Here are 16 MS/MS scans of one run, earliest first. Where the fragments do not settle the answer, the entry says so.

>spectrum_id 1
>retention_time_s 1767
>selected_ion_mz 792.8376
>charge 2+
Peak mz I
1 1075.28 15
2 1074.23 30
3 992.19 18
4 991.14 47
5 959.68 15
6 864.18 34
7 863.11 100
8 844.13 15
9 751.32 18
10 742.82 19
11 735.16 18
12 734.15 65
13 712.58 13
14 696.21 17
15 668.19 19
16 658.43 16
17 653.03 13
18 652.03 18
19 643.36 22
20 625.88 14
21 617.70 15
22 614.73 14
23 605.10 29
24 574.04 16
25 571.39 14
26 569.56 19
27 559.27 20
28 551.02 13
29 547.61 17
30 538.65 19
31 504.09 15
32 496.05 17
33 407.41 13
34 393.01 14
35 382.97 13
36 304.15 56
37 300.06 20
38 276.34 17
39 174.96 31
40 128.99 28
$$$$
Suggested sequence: ESTEM[Oxidation]KEETAEER (confidence 99%)
Modifications: oxidation on M5
Monoisotopic mass: 1583.6621 Da
Mass error: -0.9 ppm
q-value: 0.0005
Source protein: E3 ubiquitin-protein ligase RNF123 (RNF123, Q5XPI4)
Residues whose order the peaks leave open: E1-E4, A10-E11
Labelled peaks: 174.96 -> y1, 300.06 -> b3-H2O, 304.15 -> y2, 496.05 -> y8(2+), 504.09 -> y4, 569.56 -> y9(2+), 605.10 -> y5, 734.15 -> y6, 735.16 -> y6 M+1, 863.11 -> y7, 864.18 -> y7 M+1, 991.14 -> y8, 992.19 -> y8 M+1

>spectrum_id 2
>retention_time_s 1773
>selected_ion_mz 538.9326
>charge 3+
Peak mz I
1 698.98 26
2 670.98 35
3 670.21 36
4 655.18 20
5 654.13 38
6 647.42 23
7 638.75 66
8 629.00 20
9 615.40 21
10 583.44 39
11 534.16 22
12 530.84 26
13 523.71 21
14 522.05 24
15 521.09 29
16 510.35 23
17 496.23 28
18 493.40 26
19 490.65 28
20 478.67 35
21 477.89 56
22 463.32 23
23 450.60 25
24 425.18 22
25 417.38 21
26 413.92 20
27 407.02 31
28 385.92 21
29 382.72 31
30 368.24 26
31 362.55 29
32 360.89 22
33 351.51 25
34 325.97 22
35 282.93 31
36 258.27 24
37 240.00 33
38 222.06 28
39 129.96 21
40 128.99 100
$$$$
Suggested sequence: EKQGAM[Oxidation]YHTQHLR (confidence 98%)
Modifications: oxidation on M6
Monoisotopic mass: 1613.7733 Da
Mass error: +1.7 ppm
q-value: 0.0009
Source protein: Tensin-1 (TNS1, Q9HBL0)
Residues whose order the peaks leave open: E1-K2, A5-M6, Y7-H8, T9-Q10, H11-R13
Labelled peaks: 222.06 -> b4(2+), 258.27 -> b2, 368.24 -> b3-H2O or y8(3+), 425.18 -> y3, 477.89 -> y7(2+), 496.23 -> b5-H2O or y12(3+), 615.40 -> y10(2+), 654.13 -> y5, 655.18 -> y5 M+1

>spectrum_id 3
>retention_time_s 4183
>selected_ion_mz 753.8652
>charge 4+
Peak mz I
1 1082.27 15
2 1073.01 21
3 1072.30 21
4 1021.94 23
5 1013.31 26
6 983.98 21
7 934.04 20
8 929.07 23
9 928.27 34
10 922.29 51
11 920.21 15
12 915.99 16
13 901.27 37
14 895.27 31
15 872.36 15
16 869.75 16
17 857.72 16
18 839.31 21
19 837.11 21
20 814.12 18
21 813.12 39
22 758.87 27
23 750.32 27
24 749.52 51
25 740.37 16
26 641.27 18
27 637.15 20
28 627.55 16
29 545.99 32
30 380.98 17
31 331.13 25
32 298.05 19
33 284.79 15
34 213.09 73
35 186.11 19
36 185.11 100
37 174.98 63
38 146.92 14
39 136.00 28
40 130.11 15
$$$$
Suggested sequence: VLVSVSEHTWTEQPEAESSQADRDRR (confidence 90%)
Modifications: none
Monoisotopic mass: 3011.4333 Da
Mass error: -0.5 ppm
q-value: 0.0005
Source protein: Ankyrin-1 (ANK1, P16157)
Residues whose order the peaks leave open: V1-L2, S6-Q13, P14-E17, S18-D24
Labelled peaks: 174.98 -> y1, 185.11 -> a2, 213.09 -> b2, 331.13 -> y2, 545.99 -> y9(2+), 749.52 -> prec-H2O(4+), 758.87 -> y13(2+), 839.31 -> y21(3+), 872.36 -> y22(3+), 901.27 -> y23(3+), 934.04 -> y24(3+), 1021.94 -> y17-H2O(2+)

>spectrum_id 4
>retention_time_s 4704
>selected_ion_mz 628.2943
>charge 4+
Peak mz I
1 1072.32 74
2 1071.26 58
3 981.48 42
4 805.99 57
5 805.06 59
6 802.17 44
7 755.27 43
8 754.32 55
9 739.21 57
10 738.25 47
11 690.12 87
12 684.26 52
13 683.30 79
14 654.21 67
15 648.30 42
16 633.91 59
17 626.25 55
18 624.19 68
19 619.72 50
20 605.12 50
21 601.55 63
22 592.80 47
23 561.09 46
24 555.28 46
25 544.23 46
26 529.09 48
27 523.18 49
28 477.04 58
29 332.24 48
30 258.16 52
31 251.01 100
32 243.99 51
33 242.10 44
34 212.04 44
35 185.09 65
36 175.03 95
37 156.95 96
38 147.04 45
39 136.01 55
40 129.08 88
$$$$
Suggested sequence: LRDLQGAM[Oxidation]DDLDADM[Oxidation]KEAESVR (confidence 90%)
Modifications: oxidation on M8 and oxidation on M15
Monoisotopic mass: 2509.1425 Da
Mass error: +2.2 ppm
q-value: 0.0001
Source protein: Utrophin (UTRN, P46939)
Residues whose order the peaks leave open: L1-Q5, M8-L11, D12-E17, A18-V21
Labelled peaks: 175.03 -> y1, 242.10 -> a2, 561.09 -> y5, 626.25 -> b5, 633.91 -> y11(2+), 683.30 -> b6, 690.12 -> y6 or y12(2+), 754.32 -> b7

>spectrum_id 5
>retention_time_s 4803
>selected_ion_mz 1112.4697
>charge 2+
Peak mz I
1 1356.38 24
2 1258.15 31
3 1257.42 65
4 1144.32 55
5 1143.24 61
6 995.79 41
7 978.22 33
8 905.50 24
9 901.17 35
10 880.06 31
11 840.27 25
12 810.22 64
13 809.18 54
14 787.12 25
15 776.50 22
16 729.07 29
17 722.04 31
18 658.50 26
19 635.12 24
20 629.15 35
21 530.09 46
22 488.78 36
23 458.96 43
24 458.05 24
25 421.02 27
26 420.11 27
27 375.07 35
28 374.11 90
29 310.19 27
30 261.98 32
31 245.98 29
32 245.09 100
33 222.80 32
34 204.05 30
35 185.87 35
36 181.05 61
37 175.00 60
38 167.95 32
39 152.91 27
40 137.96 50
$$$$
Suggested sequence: SYPM[Oxidation]EPM[Oxidation]VNGGGYPYESASR (confidence 90%)
Modifications: oxidation on M4 and oxidation on M7
Monoisotopic mass: 2222.9249 Da
Mass error: -0.0 ppm
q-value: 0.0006
Source protein: Tensin-1 (TNS1, Q9HBL0)
Residues whose order the peaks leave open: S1-M7, G10-Y13, P14-E16, S17-A18
Labelled peaks: 175.00 -> y1, 261.98 -> y2, 420.11 -> y4, 629.15 -> y12(2+), 809.18 -> y7, 840.27 -> a7, 1143.24 -> y11, 1144.32 -> y11 M+1, 1257.42 -> y12, 1356.38 -> y13

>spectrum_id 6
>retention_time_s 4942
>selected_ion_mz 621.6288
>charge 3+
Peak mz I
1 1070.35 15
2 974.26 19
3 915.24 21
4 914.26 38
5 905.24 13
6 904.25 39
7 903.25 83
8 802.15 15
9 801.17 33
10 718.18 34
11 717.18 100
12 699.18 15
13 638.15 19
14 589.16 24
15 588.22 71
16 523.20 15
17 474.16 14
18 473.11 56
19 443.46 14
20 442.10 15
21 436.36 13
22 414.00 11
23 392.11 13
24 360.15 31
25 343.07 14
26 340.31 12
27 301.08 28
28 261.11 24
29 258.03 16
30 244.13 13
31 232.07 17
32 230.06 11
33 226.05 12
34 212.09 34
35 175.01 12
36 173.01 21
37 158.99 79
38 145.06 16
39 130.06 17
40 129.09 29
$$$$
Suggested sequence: QKM[Oxidation]ELNEAWEDLQGR (confidence 99%)
Modifications: oxidation on M3
Monoisotopic mass: 1861.8629 Da
Mass error: +0.9 ppm
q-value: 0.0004
Source protein: Spectrin alpha chain, erythrocytic 1 (SPTA1, P02549)
Residues whose order the peaks leave open: Q1-K2, M3-E7
Labelled peaks: 129.09 -> b2(2+), 158.99 -> imm W, 175.01 -> y1, 232.07 -> y2, 343.07 -> y3-NH3, 360.15 -> y3, 473.11 -> y4, 474.16 -> y4 M+1, 588.22 -> y5, 589.16 -> y5 M+1, 638.15 -> b10(2+), 699.18 -> y6-H2O, 717.18 -> y6, 718.18 -> y6 M+1, 903.25 -> y7, 904.25 -> y7 M+1, 974.26 -> y8

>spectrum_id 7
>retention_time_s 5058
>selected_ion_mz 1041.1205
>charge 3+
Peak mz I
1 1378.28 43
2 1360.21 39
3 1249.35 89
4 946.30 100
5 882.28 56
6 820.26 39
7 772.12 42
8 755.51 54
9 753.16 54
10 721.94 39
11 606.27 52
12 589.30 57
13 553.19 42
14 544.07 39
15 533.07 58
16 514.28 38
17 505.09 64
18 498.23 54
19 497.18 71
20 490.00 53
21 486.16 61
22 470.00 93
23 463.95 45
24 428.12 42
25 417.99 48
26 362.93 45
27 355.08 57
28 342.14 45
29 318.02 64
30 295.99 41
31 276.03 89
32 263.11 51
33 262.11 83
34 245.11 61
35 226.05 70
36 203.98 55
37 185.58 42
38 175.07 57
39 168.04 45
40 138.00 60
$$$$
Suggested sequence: STFQSVVSESPQEDSAEDTSGAEM[Oxidation]TSGVSR (confidence 90%)
Modifications: oxidation on M24
Monoisotopic mass: 3120.3313 Da
Mass error: +2.7 ppm
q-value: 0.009
Source protein: Synemin (SYNM, O15061)
Residues whose order the peaks leave open: S1-Q4, S5-A16, E17-A22, G27-V28
Labelled peaks: 175.07 -> y1, 262.11 -> y2, 417.99 -> y4, 463.95 -> b4, 505.09 -> y5, 606.27 -> y6, 721.94 -> y14(2+), 753.16 -> y7, 882.28 -> y8

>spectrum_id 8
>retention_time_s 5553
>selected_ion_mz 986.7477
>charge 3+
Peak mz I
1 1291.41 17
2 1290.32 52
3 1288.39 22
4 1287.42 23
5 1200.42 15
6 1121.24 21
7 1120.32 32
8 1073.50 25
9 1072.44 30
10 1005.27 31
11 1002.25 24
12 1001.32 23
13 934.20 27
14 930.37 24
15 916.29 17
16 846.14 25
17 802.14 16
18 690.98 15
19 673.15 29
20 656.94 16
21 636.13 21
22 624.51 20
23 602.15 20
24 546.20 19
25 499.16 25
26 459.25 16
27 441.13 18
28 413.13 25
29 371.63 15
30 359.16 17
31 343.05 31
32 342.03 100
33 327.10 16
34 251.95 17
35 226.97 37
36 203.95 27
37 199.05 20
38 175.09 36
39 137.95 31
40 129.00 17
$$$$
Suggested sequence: KQDDADQDMM[Oxidation]M[Oxidation]AGMASQAAQEAEINAR (confidence 15%) or KQDDADQDM[Oxidation]MM[Oxidation]AGMASQAAQEAEINAR (confidence 15%) or KQDDADQDM[Oxidation]M[Oxidation]MAGMASQAAQEAEINAR (confidence 15%) or KQDDADQDMM[Oxidation]MAGM[Oxidation]ASQAAQEAEINAR (confidence 15%)
The fragments leave the site open.
Labelled peaks under the best match: 129.00 -> b2(2+), 175.09 -> y1, 342.03 -> y3-H2O, 602.15 -> y5, 673.15 -> b6 or y6, 802.14 -> y7, 916.29 -> b8, 930.37 -> y8, 1001.32 -> y9, 1072.44 -> y10, 1073.50 -> y10 M+1, 1200.42 -> y11, 1287.42 -> y12, 1288.39 -> y12 M+1

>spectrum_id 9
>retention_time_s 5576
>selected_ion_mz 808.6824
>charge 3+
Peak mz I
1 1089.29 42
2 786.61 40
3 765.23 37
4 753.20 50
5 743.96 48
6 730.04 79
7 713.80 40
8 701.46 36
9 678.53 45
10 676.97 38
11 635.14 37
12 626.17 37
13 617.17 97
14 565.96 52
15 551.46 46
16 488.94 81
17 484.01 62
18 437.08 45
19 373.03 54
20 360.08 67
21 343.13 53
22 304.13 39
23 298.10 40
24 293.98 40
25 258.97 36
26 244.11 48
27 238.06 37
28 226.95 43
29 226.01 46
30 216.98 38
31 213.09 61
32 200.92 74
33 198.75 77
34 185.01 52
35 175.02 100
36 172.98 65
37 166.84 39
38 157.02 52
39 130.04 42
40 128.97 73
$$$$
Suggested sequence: ETVGDLEAMNEM[Oxidation]NDELQENAR (confidence 50%) or ETVGDLEAM[Oxidation]NEMNDELQENAR (confidence 40%)
The fragments leave the site open.
Source protein: Dynactin subunit 1 (DCTN1, Q14203)
Labelled peaks under the best match: 157.02 -> y1-H2O, 175.02 -> y1, 360.08 -> y3, 488.94 -> y4, 617.17 -> y5, 730.04 -> y6, 743.96 -> b7

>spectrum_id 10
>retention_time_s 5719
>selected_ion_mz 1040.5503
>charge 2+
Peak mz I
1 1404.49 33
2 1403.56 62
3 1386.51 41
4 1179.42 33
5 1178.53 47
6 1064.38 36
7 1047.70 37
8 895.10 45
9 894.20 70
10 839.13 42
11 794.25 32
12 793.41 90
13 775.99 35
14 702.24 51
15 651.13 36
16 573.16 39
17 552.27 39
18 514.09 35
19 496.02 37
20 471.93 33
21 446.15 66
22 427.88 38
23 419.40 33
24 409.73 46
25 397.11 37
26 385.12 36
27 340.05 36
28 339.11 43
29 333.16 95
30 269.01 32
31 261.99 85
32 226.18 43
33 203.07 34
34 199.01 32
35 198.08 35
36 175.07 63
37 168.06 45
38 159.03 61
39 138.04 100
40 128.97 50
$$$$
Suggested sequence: GASVNFTPQNGITPLHIASR (confidence 99%)
Modifications: none
Monoisotopic mass: 2079.0861 Da
Mass error: -0.0 ppm
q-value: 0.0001
Source protein: Ankyrin-1 (ANK1, P16157)
Residues whose order the peaks leave open: G1-A2, S3-T7, P8-Q9, G11-I12, P14-H16
Labelled peaks: 128.97 -> b2, 175.07 -> y1, 198.08 -> b3-H2O, 261.99 -> y2, 333.16 -> y3, 446.15 -> y4, 702.24 -> y13(2+), 793.41 -> y7, 794.25 -> y7 M+1, 894.20 -> y8, 895.10 -> y8 M+1, 1064.38 -> y10, 1178.53 -> y11, 1179.42 -> y11 M+1, 1403.56 -> y13, 1404.49 -> y13 M+1

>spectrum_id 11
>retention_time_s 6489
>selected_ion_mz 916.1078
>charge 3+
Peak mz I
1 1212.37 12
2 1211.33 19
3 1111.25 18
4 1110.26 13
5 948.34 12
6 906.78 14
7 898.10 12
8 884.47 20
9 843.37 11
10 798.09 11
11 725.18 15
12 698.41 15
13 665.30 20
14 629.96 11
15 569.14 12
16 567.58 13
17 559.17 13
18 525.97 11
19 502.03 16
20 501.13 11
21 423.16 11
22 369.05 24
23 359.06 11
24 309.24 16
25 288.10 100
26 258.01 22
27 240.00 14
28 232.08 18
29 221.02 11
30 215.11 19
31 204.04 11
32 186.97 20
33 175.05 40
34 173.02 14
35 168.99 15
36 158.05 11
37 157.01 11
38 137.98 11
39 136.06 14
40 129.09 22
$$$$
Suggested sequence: EGAFDGAASVQELM[Oxidation]LTGNQLETVHGR (confidence 90%)
Modifications: oxidation on M14
Monoisotopic mass: 2745.3028 Da
Mass error: -0.5 ppm
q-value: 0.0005
Source protein: Slit homolog 3 protein (SLIT3, O75094)
Residues whose order the peaks leave open: E1-G2, F4-L20, T22-V23
Labelled peaks: 157.01 -> y1-H2O, 168.99 -> b2-H2O, 175.05 -> y1, 186.97 -> b2, 215.11 -> y2-NH3, 232.08 -> y2, 240.00 -> b3-H2O, 258.01 -> b3, 369.05 -> y3, 502.03 -> b5-H2O, 559.17 -> b6-H2O, 569.14 -> y5, 698.41 -> y6

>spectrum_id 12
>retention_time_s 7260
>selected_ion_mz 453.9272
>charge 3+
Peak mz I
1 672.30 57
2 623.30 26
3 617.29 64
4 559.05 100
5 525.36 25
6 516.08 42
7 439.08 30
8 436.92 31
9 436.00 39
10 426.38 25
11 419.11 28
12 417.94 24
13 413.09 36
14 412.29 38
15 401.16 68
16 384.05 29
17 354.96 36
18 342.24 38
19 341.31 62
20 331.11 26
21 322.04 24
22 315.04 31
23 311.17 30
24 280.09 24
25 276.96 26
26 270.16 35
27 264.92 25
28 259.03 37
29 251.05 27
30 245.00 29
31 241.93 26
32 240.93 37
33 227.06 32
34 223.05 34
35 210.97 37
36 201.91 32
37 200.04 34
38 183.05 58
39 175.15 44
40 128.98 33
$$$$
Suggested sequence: SGGLPLVLSM[Oxidation]LTR (confidence 90%)
Modifications: oxidation on M10
Monoisotopic mass: 1358.7592 Da
Mass error: +0.4 ppm
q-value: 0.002
Source protein: Ubiquitin carboxyl-terminal hydrolase 9X (USP9X, Q93008)
Residues whose order the peaks leave open: S1-G3, V7-L8, S9-T12
Labelled peaks: 175.15 -> y1, 201.91 -> b3, 315.04 -> b4, 412.29 -> b5, 525.36 -> b6, 623.30 -> y5

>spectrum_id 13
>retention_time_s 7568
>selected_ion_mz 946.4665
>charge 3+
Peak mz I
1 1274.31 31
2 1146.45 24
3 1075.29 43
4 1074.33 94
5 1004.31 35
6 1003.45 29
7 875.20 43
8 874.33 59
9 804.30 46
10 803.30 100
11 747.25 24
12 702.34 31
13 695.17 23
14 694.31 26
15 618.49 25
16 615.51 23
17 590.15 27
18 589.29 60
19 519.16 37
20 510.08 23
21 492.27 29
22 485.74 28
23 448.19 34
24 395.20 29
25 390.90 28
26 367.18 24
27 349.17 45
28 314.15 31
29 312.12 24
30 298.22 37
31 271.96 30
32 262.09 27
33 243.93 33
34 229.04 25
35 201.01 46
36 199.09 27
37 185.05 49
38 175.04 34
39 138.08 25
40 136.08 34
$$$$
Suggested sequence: LDSPPPSPITEASEAAEAAEAGNLAVSSR (confidence 90%)
Modifications: none
Monoisotopic mass: 2836.3727 Da
Mass error: +1.8 ppm
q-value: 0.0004
Source protein: 182 kDa tankyrase-1-binding protein (TNKS1BP1, Q9C0C2)
Residues whose order the peaks leave open: L1-D2, S3-P5, P6-S7, P8-A15, A16-A18, G22-L24
Labelled peaks: 175.04 -> y1, 201.01 -> a2, 229.04 -> b2, 262.09 -> y2, 349.17 -> y3, 448.19 -> y4, 510.08 -> b5, 519.16 -> y5, 694.31 -> b7, 702.34 -> b14-H2O(2+), 747.25 -> b15(2+), 803.30 -> y8, 804.30 -> y8 M+1, 874.33 -> y9, 1003.45 -> y10, 1074.33 -> y11, 1075.29 -> y11 M+1

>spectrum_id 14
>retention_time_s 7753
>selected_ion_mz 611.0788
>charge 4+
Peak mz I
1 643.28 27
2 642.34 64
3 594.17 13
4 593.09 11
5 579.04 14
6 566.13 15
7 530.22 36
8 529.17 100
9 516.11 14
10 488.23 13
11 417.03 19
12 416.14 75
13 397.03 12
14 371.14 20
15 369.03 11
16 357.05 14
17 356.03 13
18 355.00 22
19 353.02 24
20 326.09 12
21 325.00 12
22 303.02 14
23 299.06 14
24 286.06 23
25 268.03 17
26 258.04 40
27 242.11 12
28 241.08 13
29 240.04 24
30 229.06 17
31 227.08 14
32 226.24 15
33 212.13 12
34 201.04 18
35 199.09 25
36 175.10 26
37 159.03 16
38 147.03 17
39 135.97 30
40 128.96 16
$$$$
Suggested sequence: EQIYSSLDYGKDLTSVLILQR (confidence 90%)
Modifications: none
Monoisotopic mass: 2440.2850 Da
Mass error: +0.5 ppm
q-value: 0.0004
Source protein: Spectrin beta chain, erythrocytic (SPTB, P11277)
Residues whose order the peaks leave open: E1-Q2, Y4-V16
Labelled peaks: 135.97 -> imm Y, 175.10 -> y1, 240.04 -> b2-H2O, 258.04 -> b2, 286.06 -> y2-NH3, 303.02 -> y2, 371.14 -> b3, 416.14 -> y3, 417.03 -> y3 M+1, 529.17 -> y4, 530.22 -> y4 M+1, 642.34 -> y5

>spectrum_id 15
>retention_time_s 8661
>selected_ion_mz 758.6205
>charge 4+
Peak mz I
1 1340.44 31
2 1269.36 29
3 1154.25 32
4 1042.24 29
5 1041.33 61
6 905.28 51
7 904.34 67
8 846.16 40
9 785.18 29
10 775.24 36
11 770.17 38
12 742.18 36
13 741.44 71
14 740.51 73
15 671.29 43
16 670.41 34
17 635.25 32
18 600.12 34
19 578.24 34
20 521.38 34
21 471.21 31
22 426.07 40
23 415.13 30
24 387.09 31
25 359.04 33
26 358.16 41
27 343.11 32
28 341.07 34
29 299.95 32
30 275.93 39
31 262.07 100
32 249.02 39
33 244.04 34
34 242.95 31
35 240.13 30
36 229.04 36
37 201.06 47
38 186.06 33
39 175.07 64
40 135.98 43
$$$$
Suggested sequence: QNDLEANVQFQQYLADLHEAETWIR (confidence 99%)
Modifications: none
Monoisotopic mass: 3030.4472 Da
Mass error: +1.9 ppm
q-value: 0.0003
Source protein: Spectrin alpha chain, erythrocytic 1 (SPTA1, P02549)
Residues whose order the peaks leave open: Q1-N2, V8-L14, A15-D16, A20-I24
Labelled peaks: 135.98 -> imm Y, 175.07 -> y1, 242.95 -> b2, 358.16 -> b3, 471.21 -> b4, 521.38 -> y8(2+), 600.12 -> b5, 671.29 -> b6, 775.24 -> y6, 785.18 -> b7, 846.16 -> b14(2+), 904.34 -> y7, 1041.33 -> y8, 1042.24 -> y8 M+1, 1154.25 -> y9, 1269.36 -> y10 or b11-H2O, 1340.44 -> y11

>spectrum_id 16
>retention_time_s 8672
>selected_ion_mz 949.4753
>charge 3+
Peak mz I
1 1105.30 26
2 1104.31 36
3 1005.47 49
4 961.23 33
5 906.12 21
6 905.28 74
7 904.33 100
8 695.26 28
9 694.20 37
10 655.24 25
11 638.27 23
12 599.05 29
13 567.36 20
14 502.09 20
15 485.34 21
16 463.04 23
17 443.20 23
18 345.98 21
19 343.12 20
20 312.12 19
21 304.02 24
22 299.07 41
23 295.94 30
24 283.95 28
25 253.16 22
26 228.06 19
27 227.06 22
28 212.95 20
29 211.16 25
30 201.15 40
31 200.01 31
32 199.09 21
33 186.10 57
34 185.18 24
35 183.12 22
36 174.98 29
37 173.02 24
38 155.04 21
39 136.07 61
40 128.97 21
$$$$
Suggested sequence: ANLSSQALQM[Oxidation]SLDYGFVTPLTSMSIR (confidence 90%)
Modifications: oxidation on M10
Monoisotopic mass: 2845.3990 Da
Mass error: +1.8 ppm
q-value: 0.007
Source protein: Inter-alpha-trypsin inhibitor heavy chain H1 (ITIH1, P19827)
Residues whose order the peaks leave open: A1-N2, S4-F16, P19-L20, T21-I25
Labelled peaks: 136.07 -> imm Y, 174.98 -> y1, 186.10 -> b2, 299.07 -> b3, 655.24 -> b7-NH3, 694.20 -> y6, 904.33 -> y8, 905.28 -> y8 M+1, 1005.47 -> y9, 1104.31 -> y10, 1105.30 -> y10 M+1

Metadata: In terms of species, the sample is from Homo sapiens. The study characterises molecular hallmarks of lipedema, a chronic disease of subcutaneous adipose tissue in women, with a multi-omics approach comparing patients with control subjects. This deposit holds label-free proteomics of subcutaneous adipose tissue lysates, each separated by SDS-PAGE into eight gel slices. Conditions of this sample: run type: fraction series; material: subcutaneous adipose tissue; fraction: gel slice 1. Digested with trypsin. The data come from Orbitrap Fusion Lumos. Fragment m/z values are accurate only to about 0.5.